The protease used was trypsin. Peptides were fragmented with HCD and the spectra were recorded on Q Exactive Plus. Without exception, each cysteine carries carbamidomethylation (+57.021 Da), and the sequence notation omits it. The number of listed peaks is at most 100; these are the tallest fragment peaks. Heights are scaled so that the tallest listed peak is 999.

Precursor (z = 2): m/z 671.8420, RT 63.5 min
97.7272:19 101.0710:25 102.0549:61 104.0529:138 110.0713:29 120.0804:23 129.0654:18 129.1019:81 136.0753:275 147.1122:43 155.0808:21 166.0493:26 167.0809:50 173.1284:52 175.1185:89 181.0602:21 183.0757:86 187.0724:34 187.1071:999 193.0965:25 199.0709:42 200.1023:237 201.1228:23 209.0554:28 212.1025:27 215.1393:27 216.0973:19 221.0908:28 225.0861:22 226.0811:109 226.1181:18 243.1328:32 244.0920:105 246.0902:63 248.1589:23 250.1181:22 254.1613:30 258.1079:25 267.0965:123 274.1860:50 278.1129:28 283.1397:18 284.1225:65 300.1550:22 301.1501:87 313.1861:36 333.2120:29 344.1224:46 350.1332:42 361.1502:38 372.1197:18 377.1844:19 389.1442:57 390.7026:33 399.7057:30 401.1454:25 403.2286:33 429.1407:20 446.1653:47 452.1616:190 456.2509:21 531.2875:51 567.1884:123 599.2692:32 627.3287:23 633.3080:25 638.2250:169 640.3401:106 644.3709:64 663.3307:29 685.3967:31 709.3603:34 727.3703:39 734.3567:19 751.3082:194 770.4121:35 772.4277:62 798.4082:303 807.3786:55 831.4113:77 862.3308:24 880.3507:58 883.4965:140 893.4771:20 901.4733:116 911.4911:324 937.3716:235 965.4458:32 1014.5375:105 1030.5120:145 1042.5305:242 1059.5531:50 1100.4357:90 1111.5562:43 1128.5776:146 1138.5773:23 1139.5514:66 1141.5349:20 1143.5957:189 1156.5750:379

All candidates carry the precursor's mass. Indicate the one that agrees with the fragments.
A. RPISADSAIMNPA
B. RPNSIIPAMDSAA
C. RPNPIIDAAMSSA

Option A.

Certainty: secure, 99%
Fragment assignments:
  104.0529 imm(M)
  187.1071 y2+
  254.1613 b2+
  283.1397 y3-H2O+
  284.1225 y3-NH3+
  301.1501 y3+
  390.7026 b8-H2O++
  399.7057 b8++
  456.2509 b9++
  640.3401 b6+
  663.3307 parent-NH3++
  709.3603 b7-H2O+
  727.3703 b7+
  770.4121 a8+
  798.4082 b8+
  883.4965 a9+
  893.4771 b9-H2O+
  911.4911 b9+
  1014.5375 a10+
  1042.5305 b10+
  1128.5776 a11+
  1139.5514 b11-NH3+
  1156.5750 b11+